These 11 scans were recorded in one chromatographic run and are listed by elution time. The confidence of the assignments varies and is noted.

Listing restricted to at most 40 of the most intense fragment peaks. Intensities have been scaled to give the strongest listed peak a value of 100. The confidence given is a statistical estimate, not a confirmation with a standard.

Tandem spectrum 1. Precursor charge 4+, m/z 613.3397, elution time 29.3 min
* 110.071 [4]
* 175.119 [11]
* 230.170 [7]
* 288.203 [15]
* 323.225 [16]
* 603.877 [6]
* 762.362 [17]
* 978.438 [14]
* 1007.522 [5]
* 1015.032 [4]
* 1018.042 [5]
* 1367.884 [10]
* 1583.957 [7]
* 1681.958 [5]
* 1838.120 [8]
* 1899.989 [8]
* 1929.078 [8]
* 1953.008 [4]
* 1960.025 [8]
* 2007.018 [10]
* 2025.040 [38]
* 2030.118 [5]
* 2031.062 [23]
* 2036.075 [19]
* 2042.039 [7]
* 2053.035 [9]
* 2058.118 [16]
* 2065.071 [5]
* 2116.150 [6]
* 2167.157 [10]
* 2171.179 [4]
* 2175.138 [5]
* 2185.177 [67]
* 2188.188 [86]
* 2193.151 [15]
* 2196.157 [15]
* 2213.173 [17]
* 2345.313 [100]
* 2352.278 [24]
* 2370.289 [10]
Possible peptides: none found

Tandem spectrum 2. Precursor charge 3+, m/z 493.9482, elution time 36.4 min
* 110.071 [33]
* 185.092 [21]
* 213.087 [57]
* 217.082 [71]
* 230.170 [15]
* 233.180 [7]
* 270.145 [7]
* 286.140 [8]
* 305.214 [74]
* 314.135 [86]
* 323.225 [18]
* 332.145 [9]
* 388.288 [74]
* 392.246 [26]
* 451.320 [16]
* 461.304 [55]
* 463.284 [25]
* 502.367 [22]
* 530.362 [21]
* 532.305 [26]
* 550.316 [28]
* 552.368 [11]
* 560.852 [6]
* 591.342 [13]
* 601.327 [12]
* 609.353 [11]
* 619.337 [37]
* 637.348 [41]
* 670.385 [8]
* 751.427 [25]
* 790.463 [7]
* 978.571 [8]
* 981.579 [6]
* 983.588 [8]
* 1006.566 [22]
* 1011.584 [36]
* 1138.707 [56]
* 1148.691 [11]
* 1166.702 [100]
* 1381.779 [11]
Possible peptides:
#1 [TMTpro]-SASTSAGYK[TMTpro] - 0.55
#2 [TMTpro]-SASSTAGYK[TMTpro] - 0.05
Two adjacent residues could be the other way round.
Fragment matches (first sequence):
305.214,whole tag
392.246,b1
451.320,y1
463.284,b2
532.305,b3-H2O
550.316,b3

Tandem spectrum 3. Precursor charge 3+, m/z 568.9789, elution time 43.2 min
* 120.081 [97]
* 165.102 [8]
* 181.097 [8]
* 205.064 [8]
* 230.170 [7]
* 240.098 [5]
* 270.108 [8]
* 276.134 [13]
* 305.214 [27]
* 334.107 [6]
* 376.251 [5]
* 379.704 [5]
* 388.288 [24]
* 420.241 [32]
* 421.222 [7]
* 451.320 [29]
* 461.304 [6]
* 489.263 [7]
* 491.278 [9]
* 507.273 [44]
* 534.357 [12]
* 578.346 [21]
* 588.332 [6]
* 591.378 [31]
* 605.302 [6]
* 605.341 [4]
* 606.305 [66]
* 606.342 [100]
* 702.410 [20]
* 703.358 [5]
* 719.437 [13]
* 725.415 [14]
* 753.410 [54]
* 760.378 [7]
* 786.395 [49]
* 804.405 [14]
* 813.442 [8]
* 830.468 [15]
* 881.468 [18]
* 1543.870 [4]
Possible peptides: unidentified

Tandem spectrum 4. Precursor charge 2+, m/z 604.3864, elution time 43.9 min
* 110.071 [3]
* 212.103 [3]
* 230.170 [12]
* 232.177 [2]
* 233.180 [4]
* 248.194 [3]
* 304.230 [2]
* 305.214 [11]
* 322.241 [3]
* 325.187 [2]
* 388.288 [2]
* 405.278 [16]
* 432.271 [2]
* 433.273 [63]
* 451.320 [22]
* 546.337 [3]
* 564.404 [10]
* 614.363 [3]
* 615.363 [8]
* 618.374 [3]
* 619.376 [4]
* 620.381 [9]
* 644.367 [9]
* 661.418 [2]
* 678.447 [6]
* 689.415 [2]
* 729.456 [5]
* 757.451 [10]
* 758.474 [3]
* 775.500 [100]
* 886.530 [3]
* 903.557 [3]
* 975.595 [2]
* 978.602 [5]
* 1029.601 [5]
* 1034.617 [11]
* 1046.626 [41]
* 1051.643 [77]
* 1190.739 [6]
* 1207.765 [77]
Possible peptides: no confident match

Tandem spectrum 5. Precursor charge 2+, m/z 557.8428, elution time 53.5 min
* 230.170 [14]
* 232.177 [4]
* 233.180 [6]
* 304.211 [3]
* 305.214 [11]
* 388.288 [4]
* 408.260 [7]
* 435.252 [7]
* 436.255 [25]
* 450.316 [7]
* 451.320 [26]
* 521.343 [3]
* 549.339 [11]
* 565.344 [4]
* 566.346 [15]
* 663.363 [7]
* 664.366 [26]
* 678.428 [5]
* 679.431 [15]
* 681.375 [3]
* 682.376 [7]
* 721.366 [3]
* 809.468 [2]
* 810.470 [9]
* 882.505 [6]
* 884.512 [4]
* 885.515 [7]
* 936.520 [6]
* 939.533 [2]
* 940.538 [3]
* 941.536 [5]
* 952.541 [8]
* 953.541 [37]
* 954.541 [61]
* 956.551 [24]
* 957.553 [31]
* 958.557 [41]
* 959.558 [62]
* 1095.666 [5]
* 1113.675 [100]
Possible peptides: not identified

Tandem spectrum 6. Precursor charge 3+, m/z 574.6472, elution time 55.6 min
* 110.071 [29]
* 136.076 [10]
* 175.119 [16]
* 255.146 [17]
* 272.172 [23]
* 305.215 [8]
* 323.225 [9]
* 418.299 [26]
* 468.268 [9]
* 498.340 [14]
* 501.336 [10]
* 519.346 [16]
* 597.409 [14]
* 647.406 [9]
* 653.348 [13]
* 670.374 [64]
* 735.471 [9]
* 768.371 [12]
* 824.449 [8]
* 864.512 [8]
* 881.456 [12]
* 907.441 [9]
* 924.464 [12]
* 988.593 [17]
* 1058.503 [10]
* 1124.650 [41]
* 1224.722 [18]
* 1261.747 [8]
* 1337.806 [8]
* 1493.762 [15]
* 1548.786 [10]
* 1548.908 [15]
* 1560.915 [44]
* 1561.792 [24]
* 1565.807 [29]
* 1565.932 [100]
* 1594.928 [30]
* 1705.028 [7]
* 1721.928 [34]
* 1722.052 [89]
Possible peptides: unknown

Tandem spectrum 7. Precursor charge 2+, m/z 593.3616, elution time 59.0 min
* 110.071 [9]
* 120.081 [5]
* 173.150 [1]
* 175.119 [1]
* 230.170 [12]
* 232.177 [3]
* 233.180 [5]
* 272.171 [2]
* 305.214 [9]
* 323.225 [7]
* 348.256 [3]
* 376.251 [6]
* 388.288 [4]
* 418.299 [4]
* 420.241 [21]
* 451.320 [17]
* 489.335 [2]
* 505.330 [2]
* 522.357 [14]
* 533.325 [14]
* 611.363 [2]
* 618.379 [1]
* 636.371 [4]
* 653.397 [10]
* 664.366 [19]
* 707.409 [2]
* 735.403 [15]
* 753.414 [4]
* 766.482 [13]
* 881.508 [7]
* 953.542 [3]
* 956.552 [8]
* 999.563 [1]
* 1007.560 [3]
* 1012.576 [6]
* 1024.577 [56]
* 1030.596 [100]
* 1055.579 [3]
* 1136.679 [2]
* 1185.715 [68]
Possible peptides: no confident match

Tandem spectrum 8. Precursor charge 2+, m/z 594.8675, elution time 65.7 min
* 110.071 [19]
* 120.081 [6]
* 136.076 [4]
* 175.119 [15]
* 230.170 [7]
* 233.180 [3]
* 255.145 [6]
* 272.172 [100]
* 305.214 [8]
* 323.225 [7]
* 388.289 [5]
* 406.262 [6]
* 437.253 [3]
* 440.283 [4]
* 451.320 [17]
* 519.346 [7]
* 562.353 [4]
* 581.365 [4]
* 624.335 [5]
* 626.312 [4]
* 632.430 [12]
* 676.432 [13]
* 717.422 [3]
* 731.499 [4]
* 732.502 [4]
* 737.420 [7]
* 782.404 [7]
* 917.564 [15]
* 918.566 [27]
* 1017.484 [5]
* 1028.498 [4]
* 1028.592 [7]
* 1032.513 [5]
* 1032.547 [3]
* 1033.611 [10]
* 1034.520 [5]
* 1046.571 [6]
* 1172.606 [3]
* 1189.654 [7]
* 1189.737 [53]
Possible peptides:
#1 [TMTpro]-TLLVADPR - 0.85
Modifications: a TMTpro tag on the N-terminus; Chemical formula: C47[13C]7H94N12[15N]2O15; Intensity explained: 40%
Fragment matches:
175.119,y1
255.145,y2-NH3
272.172,y2
305.214,whole tag
406.262,b1
519.346,b2
632.430,b3
731.499,b4
917.564,b6

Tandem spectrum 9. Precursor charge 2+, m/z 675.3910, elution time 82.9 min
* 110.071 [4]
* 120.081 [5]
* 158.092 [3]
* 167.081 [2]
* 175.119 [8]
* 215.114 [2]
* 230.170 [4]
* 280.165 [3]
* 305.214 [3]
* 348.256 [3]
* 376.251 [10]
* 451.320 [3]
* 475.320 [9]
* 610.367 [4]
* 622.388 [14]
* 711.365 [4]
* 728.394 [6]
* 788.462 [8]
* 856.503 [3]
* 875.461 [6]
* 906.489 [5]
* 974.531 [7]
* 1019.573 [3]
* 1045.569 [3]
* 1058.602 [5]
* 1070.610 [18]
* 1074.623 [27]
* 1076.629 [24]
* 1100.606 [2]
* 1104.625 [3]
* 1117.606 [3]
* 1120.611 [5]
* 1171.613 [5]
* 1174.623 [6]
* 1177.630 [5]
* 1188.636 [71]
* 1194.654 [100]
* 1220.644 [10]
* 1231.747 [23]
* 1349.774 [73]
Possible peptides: not identified

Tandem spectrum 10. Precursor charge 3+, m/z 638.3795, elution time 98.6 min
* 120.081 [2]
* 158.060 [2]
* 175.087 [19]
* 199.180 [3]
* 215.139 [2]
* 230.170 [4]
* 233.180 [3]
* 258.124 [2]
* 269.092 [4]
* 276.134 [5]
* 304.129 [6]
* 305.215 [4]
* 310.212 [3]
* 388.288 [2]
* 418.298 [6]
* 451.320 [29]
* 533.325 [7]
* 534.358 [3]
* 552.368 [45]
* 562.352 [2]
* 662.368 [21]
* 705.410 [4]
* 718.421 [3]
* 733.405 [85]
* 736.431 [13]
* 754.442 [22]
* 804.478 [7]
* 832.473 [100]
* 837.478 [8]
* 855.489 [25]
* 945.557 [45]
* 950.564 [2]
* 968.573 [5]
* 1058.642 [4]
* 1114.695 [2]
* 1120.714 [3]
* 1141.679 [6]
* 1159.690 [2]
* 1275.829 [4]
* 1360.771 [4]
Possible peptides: unassigned

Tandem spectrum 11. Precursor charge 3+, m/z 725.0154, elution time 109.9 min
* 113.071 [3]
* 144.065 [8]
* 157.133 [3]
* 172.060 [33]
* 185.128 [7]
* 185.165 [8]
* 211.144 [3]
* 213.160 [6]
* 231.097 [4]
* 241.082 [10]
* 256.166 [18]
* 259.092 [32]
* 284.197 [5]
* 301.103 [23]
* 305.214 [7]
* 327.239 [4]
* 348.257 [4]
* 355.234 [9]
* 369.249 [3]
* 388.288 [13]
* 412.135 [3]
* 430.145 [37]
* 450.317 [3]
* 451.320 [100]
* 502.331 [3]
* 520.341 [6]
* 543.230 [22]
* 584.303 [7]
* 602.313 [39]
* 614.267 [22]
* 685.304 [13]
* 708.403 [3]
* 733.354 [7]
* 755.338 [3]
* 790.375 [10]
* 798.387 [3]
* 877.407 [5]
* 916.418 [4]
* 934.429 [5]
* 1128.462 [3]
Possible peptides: none found

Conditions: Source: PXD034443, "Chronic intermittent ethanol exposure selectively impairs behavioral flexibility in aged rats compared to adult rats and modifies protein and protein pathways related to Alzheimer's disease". Sample source (organism): Rattus norvegicus. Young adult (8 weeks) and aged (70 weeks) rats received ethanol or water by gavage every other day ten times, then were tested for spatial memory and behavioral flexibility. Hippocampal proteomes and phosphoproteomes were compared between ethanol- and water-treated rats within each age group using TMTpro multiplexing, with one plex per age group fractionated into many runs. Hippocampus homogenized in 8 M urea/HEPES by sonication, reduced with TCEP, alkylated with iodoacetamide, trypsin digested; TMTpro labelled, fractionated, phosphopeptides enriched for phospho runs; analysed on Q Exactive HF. Conditions of this sample: material: hippocampus; time: young adult (8 weeks old at start); tmt mix: ethanol gavage and water gavage rats; fraction: 8. The proteins had been digested by trypsin. The mass spectrometer used for acquisition was Q Exactive HF.